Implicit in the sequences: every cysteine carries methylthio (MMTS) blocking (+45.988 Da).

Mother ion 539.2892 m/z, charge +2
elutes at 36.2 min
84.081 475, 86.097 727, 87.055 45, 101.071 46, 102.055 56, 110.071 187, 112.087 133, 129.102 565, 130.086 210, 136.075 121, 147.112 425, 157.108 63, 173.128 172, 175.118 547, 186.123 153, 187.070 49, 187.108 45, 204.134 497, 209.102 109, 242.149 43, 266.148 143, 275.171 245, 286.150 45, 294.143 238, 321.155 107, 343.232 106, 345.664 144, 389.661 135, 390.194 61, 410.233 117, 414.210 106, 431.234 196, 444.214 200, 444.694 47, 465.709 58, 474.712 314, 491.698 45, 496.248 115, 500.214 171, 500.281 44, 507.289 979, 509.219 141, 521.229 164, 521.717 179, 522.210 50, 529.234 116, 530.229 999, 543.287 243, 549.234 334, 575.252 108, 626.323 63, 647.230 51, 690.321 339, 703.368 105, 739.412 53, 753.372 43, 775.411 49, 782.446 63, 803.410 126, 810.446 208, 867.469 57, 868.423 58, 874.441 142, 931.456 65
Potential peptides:
- RATDVM(ox)LAGK [near certain]
Modified residues: oxidation on M6
Elemental formula: C44H80N14O15S
Theoretical neutral mass: 1076.5648 Da
Share of listed intensity explained: 51%
Backbone bonds with an ion: 6 of 9
Protein: Adenosylhomocysteinase (SAH1, P39954)
Position in protein: 208-217
Species: Saccharomyces cerevisiae
Measured neutral mass: 1076.564 Da
Peak identities:
84.081 475 (immonium K-NH3), 86.097 727 (immonium L/I), 87.055 45 (?), 101.071 46 (?), 102.055 56 (?), 110.071 187 (?), 112.087 133 (immonium R-NH3), 129.102 565 (y1-H2O), 130.086 210 (y1-NH3), 136.075 121 (?), 147.112 425 (y1), 157.108 63 (?), 173.128 172 (?), 175.118 547 (?), 186.123 153 (y2-H2O), 187.070 49 (?), 187.108 45 (y2-NH3), 204.134 497 (y2), 209.102 109 (?), 242.149 43 (int(LAG)), 266.148 143 (?), 275.171 245 (y3), 286.150 45 (?), 294.143 238 (?), 321.155 107 (?), 343.232 106 (?), 345.664 144 (b6++), 389.661 135 (?), 390.194 61 (?), 410.233 117 (?), 414.210 106 (?), 431.234 196 (?), 444.214 200 (b4), 444.694 47 (?), 465.709 58 (?), 474.712 314 (?), 491.698 45 (?), 496.248 115 (?), 500.214 171 (?), 500.281 44 (?), 507.289 979 (prec-CH4SO++), 509.219 141 (?), 521.229 164 (?), 521.717 179 (?), 522.210 50 (?), 529.234 116 (?), 530.229 999 (?), 543.287 243 (b5), 549.234 334 (?), 575.252 108 (?), 626.323 63 (b6-CH4SO), 647.230 51 (?), 690.321 339 (b6), 703.368 105 (?), 739.412 53 (b7-CH4SO), 753.372 43 (?), 775.411 49 (a7), 782.446 63 (?), 803.410 126 (b7), 810.446 208 (b8-CH4SO), 867.469 57 (b9-CH4SO), 868.423 58 (?), 874.441 142 (b8), 931.456 65 (b9)

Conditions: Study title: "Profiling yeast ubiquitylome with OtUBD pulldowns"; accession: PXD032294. The sample comes from Saccharomyces cerevisiae. Experimental condition: material: whole cell lysate, affinity pulldown eluate; medium: YPD; time: mid-exponential phase. Proteolysis: trypsin. The mass spectrometer was Q Exactive.